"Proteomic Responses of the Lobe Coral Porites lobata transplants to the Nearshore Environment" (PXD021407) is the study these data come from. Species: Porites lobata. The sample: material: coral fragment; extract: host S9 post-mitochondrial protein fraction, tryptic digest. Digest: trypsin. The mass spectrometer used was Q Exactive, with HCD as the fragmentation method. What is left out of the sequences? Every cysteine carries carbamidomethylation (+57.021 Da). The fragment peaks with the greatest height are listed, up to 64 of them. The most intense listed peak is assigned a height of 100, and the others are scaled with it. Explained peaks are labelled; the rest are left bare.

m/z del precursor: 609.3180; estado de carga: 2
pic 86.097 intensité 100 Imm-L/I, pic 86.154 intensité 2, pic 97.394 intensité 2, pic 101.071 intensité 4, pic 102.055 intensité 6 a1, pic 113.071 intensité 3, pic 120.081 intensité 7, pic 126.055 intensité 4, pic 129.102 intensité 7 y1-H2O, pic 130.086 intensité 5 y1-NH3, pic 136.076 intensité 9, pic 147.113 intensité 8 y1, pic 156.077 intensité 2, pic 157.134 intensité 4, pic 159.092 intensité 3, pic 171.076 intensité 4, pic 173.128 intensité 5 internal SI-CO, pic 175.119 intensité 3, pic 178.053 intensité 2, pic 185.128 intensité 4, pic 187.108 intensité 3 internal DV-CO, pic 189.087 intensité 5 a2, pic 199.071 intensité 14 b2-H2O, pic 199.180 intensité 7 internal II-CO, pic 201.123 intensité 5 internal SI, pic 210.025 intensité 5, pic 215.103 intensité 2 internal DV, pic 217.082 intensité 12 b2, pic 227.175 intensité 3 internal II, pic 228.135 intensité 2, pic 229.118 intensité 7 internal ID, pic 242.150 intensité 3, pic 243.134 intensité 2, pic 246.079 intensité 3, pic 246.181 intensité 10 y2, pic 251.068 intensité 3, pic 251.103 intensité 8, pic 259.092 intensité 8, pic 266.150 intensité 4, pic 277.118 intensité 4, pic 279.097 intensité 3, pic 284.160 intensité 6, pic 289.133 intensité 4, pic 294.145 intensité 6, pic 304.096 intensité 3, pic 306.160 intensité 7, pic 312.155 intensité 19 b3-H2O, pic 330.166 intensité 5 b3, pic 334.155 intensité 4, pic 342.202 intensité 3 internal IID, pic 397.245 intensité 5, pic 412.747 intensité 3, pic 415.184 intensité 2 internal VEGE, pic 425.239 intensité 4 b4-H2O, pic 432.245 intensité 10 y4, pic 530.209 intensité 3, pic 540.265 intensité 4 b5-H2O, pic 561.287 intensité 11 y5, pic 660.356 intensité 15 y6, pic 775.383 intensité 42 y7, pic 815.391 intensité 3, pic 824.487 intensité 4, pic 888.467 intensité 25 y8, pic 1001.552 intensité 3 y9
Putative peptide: ESIIDVEGEVK
P(correct): 0.99
Mass error: +2.3 ppm | Share of listed intensity explained: 70% | Bonds covered: 8 of 10 | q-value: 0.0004 | Protein's organism: Porites lobata | Precursor neutral mass: 1216.621 Da